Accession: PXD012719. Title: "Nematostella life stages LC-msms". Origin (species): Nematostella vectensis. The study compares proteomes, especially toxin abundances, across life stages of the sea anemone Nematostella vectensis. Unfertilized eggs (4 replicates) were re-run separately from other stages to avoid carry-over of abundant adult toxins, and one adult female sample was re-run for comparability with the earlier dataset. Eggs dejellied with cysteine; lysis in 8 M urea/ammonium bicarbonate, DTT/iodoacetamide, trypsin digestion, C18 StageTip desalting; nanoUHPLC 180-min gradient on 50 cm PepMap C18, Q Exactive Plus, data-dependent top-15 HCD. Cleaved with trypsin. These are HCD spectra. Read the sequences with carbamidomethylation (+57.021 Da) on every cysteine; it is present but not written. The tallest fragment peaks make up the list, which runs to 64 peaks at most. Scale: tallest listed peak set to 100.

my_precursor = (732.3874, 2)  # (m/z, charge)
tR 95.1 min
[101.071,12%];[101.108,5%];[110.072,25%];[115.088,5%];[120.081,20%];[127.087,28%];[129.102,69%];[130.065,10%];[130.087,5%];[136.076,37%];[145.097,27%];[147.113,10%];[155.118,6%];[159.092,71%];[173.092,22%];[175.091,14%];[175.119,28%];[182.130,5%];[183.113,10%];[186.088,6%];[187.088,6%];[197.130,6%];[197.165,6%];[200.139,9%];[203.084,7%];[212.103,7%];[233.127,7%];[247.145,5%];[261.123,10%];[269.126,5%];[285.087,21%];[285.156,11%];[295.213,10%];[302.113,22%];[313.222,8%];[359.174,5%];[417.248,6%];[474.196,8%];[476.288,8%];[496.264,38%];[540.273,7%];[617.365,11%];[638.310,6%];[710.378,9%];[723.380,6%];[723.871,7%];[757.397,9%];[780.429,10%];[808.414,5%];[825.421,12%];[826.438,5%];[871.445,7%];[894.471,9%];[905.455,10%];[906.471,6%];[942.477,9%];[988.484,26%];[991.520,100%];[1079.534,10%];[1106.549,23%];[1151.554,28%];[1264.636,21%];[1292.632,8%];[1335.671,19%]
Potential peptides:
- KALYYNFELFR (confidence 0.99)
Elemental formula: C72H102N16O17 | Explained intensity: 26% | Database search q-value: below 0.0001 | Protein's organism: Nematostella vectensis | Precursor neutral mass: 1462.760 Da | Stretches of unproven order: N6-F10
Fragment matches:
175.119,y1+
825.421,y6+
988.484,y7+
1151.554,y8+
1264.636,y9+
1335.671,y10+
200.139,b2+
313.222,b3+
476.288,b4+
182.130,b2-H2O+
183.113,b2-NH3+
295.213,b3-H2O+
101.108,a1+
723.380,prec-H2O++
723.871,prec-NH3++
120.081,imm(F)
136.076,imm(Y)